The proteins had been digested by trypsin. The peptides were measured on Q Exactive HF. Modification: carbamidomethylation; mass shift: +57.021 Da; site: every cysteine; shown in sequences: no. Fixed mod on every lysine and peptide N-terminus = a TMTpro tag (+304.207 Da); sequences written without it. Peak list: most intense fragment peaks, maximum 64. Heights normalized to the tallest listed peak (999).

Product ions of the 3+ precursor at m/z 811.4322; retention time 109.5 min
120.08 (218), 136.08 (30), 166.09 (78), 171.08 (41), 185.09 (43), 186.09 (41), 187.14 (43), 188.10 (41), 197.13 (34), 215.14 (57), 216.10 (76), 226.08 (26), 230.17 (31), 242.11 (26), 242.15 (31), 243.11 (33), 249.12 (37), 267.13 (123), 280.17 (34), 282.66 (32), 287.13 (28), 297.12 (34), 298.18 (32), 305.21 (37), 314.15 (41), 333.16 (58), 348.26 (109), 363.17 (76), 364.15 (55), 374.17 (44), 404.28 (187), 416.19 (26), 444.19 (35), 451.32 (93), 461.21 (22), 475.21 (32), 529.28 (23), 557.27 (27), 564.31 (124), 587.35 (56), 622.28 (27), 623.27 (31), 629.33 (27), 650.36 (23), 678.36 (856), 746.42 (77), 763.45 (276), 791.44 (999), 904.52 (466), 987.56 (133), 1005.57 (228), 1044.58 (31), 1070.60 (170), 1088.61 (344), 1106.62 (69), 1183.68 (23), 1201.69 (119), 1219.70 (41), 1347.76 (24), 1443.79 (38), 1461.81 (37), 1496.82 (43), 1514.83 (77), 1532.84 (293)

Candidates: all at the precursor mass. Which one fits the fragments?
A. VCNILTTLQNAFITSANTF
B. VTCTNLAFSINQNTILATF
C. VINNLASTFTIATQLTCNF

A.

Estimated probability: 0.99
Fragment annotation: F immonium at 120.08 | y1 at 166.09 | internal NA at 186.09 | internal LT-CO at 187.14 | internal NT-CO at 188.10 | internal LT-H2O at 197.13 | internal LT at 215.14 | internal NT at 216.10 | internal LQ at 242.15 | internal QN at 243.11 | y2-H2O at 249.12 | y2 at 267.13 | internal ANT at 287.13 | intact tag at 305.21 | internal QNA at 314.15 | internal NAF at 333.16 | y3-H2O at 363.17 | y3-NH3 at 364.15 | internal TSAN at 374.17 | b1 at 404.28 | internal QNAF at 461.21 | b2 at 564.31 | y6-H2O at 622.28 | y6-NH3 at 623.27 | a3 at 650.36 | b3 at 678.36 | a4 at 763.45 | b4 at 791.44 | b5 at 904.52 | b6-H2O at 987.56 | b6 at 1005.57 | b7-H2O at 1088.61 | b7 at 1106.62 | b8-H2O at 1201.69 | b8 at 1219.70 | b9 at 1347.76 | b10-H2O at 1443.79 | b10 at 1461.81 | b11-H2O at 1514.83 | b11 at 1532.84